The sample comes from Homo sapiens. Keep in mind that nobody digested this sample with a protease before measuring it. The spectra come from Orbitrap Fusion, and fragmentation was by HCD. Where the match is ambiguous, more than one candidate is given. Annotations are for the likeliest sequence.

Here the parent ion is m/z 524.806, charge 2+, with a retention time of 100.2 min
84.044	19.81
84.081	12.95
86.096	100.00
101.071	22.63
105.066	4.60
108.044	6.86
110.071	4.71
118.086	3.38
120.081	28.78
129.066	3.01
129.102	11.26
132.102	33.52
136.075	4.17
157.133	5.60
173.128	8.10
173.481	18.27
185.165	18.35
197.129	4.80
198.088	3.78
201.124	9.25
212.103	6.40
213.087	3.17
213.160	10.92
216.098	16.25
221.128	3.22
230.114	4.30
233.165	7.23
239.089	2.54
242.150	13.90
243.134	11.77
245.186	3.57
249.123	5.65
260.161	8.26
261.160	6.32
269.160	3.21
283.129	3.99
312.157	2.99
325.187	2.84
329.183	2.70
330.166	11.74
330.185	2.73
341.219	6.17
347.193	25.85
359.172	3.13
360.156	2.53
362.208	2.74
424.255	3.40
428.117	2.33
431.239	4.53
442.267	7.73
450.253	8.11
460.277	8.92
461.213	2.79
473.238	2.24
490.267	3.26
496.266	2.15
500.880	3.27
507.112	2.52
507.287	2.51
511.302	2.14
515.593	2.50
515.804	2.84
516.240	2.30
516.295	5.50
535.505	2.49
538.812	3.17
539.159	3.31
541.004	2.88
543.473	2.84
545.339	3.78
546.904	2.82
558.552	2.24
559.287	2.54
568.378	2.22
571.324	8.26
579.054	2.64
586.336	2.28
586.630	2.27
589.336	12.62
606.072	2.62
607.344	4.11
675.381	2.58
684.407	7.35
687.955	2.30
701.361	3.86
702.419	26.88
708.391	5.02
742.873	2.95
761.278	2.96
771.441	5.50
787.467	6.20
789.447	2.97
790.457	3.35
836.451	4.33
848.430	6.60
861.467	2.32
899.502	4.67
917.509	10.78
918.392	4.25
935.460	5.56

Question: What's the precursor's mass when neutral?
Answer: 1047.597 Da, obtained as 2 × (m/z − 1.00728).

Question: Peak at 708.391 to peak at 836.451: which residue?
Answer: The gap is 128.060, which matches glutamine (Q), residue mass 128.059.

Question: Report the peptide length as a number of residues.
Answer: Peptide length = 9 residues.

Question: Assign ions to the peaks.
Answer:
- 84.044: Q-17 immonium
- 86.096: L/I immonium
- 101.071: Q immonium
- 120.081: F immonium
- 132.102: y1
- 173.128: LS-28 internal
- 185.165: a2
- 198.088: SQ-18 internal
- 201.124: LS internal
- 212.103: QT-18 internal
- 213.160: b2
- 216.098: SQ internal
- 221.128: TF-28 internal
- 230.114: QT internal
- 233.165: FL-28 internal
- 242.150: y2-18
- 243.134: y2-17
- 249.123: TF internal
- 260.161: y2
- 261.160: FL internal
- 329.183: y3-18
- 330.166: y3-17
- 341.219: b3
- 347.193: y3
- 362.208: TFL internal
- 424.255: b4-18
- 442.267: b4
- 460.277: y4
- 490.267: LQTF internal
- 515.804: precursor-18^2+
- 516.295: precursor-17^2+
- 571.324: b5-18
- 589.336: b5
- 607.344: y5
- 684.407: b6-18
- 702.419: b6
- 708.391: y6
- 771.441: b7-18
- 789.447: b7
- 836.451: y7
- 899.502: b8-18
- 917.509: b8

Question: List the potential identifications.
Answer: VLQTFLSQL
Match confidence: near certain, 99%